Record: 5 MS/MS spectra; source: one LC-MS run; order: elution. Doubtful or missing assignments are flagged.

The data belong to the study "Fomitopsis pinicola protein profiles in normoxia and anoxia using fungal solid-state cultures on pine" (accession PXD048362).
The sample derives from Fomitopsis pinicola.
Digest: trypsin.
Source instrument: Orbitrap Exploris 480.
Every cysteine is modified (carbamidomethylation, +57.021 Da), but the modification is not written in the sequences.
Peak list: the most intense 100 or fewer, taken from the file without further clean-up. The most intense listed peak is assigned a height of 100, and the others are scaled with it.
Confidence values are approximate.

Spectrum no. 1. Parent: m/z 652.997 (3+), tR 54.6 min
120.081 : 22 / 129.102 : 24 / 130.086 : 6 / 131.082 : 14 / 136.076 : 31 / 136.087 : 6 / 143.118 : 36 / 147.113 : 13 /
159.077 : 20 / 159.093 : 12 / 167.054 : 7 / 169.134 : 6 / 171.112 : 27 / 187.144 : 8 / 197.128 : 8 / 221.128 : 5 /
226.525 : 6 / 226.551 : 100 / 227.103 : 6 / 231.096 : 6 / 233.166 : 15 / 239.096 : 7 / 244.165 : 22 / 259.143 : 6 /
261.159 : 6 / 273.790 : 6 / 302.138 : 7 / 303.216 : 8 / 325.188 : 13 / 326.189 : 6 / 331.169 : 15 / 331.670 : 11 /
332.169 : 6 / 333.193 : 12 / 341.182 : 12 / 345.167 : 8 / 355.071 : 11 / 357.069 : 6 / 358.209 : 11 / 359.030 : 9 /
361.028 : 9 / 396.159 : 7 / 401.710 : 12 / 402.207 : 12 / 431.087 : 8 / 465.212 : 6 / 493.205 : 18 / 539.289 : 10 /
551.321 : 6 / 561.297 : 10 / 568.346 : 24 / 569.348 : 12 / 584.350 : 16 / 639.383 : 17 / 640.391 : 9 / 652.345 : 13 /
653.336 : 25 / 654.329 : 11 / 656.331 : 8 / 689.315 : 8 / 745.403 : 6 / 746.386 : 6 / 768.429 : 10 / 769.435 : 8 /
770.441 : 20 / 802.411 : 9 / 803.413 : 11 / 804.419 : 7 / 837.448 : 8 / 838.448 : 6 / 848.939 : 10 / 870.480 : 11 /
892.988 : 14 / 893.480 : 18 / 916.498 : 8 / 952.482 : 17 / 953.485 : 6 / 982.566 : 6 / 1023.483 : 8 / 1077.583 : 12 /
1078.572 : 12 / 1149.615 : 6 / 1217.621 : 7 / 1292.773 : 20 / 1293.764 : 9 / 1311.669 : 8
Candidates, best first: {"ASTGTVQYAPDKSAFVWK picked at isotope +1": "65%", "LFMKEDQLDYLEEKR": "10%", "ASTGTVQ[+0.9840]YAPDKSAFVWK": "5%"}
Measured neutral mass: 1955.969 Da (M+1 peak)
Peaks accounted for (top candidate):
ion	m/z
F immonium	120.081
y1-H2O	129.102
y1-NH3	130.086
a2	131.082
Y immonium	136.076
y1	147.113
b2	159.077
W immonium	159.093
y2	333.193
int PDK	341.182
y9²⁺	539.289
y11²⁺	656.331
b16-H2O²⁺	803.413
y15²⁺	848.939
y9	1077.583
y11	1311.669

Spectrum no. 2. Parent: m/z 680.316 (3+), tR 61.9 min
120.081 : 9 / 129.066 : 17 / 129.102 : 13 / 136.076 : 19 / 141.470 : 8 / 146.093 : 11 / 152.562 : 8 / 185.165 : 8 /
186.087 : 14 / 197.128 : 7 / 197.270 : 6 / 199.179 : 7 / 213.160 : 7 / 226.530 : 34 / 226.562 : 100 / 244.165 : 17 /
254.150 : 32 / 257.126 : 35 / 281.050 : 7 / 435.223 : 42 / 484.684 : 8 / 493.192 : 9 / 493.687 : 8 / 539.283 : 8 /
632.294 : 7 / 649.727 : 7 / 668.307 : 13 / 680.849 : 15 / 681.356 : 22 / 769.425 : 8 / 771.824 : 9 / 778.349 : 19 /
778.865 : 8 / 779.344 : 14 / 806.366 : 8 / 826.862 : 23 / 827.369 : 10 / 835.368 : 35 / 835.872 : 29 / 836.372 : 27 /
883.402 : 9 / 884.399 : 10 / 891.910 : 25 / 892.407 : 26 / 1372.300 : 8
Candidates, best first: {"AGQINGYAGDVWNVQPSPK + a calcium ion in place of two protons (+37.947 Da) (site open)": "40%"}
Measured neutral mass: 2037.926 Da
Peaks accounted for:
ion	m/z
b2	129.066
y1-H2O	129.102
Y immonium	136.076
y2	244.165
b3	257.126
y5-NH3	539.283
y12²⁺	668.307
y7	769.425
y14²⁺	778.349
y15-NH3²⁺	826.862
y15-NH3²⁺ M+1	827.369
y15²⁺	835.368
y15²⁺ M+1	835.872
y15²⁺ M+2	836.372
y16-NH3²⁺	883.402
y16²⁺	891.910
y16²⁺ M+1	892.407

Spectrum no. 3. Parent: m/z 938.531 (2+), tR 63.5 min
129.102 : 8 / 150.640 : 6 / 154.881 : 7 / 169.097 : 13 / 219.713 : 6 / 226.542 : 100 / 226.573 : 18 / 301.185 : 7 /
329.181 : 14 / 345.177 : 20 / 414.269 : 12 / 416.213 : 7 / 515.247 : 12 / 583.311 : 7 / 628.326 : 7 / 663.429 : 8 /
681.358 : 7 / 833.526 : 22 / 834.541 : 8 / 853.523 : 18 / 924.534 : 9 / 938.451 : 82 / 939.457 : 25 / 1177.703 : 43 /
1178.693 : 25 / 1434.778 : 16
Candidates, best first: {"IASGIGEAPGVAPLKVAPASA": "90%"}
Mods: none; Explained intensity: 29%; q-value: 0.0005; Measured neutral mass: 1875.047 Da
Peaks accounted for:
ion	m/z
a4	301.185
b4	329.181
y4	345.177
y5	416.213
b7	628.326
b8-H2O	681.358
y9	853.523
y10	924.534
y13	1177.703
y16	1434.778

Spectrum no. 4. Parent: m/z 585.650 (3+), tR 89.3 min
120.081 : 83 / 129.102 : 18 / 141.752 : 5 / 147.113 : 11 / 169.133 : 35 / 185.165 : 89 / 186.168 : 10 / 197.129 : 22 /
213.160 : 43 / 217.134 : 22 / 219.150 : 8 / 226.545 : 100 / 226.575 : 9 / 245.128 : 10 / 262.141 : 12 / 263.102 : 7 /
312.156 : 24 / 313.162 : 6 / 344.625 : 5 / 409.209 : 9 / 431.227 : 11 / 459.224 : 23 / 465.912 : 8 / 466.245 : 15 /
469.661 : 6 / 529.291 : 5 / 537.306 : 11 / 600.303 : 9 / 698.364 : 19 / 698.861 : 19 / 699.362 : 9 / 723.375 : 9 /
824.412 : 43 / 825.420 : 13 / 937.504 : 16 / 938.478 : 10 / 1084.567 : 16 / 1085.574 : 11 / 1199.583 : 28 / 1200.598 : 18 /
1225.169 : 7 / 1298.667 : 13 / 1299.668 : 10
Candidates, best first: no peptide assigned
Measured neutral mass: 1753.928 Da

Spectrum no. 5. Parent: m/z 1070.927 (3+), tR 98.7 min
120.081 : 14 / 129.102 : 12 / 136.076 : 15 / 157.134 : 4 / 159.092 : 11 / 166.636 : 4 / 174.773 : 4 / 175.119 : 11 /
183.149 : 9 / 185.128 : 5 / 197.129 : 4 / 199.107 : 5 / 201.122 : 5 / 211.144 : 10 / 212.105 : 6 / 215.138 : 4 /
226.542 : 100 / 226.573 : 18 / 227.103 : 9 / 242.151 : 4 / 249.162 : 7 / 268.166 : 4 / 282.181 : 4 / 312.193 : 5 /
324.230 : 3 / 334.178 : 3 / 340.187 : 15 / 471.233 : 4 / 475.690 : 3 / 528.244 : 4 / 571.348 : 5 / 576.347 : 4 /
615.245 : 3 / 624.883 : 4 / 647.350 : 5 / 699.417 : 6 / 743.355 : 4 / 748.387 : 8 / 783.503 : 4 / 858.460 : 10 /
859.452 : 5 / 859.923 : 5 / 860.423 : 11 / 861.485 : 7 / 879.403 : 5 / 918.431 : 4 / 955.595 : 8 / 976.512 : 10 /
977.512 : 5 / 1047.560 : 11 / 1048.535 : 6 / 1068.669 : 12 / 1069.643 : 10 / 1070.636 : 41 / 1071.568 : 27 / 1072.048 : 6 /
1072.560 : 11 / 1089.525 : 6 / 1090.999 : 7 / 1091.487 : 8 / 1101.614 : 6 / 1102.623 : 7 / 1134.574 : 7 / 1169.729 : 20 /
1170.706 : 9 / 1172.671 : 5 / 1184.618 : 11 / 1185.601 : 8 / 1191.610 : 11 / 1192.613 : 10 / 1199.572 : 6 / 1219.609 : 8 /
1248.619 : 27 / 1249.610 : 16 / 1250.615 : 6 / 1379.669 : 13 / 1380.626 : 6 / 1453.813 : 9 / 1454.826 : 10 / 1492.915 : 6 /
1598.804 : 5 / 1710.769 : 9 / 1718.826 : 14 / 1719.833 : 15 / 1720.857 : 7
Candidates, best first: no peptide assigned
Measured neutral mass: 3209.759 Da